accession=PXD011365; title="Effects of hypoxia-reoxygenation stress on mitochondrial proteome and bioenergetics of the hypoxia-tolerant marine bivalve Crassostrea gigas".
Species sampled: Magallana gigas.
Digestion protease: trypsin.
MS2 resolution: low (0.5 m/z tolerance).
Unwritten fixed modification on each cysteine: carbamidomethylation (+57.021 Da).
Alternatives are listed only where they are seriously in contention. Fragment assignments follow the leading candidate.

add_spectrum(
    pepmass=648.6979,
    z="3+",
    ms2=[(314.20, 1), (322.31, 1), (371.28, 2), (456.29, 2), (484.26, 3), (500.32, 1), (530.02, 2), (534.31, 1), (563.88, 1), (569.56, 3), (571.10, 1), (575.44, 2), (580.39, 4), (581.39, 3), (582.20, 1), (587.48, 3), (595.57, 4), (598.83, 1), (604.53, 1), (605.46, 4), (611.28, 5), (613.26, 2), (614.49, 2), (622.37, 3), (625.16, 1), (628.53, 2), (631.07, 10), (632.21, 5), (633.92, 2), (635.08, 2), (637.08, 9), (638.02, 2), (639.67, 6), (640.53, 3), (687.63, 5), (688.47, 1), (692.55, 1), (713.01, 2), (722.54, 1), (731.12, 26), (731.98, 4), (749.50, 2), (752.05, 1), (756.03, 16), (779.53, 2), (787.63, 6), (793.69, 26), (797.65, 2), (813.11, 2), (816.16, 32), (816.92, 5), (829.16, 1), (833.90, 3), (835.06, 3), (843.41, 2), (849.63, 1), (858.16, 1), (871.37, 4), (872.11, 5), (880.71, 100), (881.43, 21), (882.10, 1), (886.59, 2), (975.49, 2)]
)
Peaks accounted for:
580.39,y10++
637.08,y11++
687.63,y12++
731.12,y13++
787.63,y14++
816.16,y15++
880.71,y16++
484.26,b5+
Candidate peptides:
1. AIEGISTLTNITHLYIGK (99%)
Chemical formula: C88H146N22O27 | Monoisotopic mass: 1943.0728 Da | Intensity explained: 49% | Bonds covered: 7 of 17 | Observed mass: 1943.072 Da | Order taken from the database: A1-I2, T9-K18